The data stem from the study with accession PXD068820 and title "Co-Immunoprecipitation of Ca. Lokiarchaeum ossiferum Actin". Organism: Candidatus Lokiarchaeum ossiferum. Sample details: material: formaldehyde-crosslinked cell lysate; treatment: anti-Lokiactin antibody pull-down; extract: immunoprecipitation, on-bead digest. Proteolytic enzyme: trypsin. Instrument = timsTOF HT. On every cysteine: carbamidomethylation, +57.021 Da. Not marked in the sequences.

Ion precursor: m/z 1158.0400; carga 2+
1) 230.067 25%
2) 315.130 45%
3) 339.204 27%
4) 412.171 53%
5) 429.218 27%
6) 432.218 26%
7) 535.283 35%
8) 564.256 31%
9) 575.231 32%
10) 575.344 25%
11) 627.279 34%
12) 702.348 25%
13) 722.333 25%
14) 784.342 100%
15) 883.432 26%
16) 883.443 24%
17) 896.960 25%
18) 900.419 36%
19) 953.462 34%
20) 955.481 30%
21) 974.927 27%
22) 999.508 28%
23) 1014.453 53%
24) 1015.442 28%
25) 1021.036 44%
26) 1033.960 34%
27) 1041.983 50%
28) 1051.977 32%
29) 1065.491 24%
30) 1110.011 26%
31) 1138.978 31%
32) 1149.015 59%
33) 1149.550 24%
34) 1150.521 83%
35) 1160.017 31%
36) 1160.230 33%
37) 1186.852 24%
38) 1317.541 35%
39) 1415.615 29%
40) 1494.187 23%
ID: ANELITEEVNGMMVSSNDFSK 90%
Modified residues: none | Precursor mass error: +8.5 ppm | Explained intensity: 31% | Bonds covered: 7 of 20 | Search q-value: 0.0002 | Taxon: Candidatus Lokiarchaeum | Measured neutral mass: 2314.065 Da
Assignments: 315.130 = b3, 564.256 = y10-H2O++, 784.342 = y7, 883.432 = y8, 900.419 = b8, 999.508 = b9, 1014.453 = y9, 1065.491 = y19++, 1149.015 = p-H2O++, 1415.615 = y13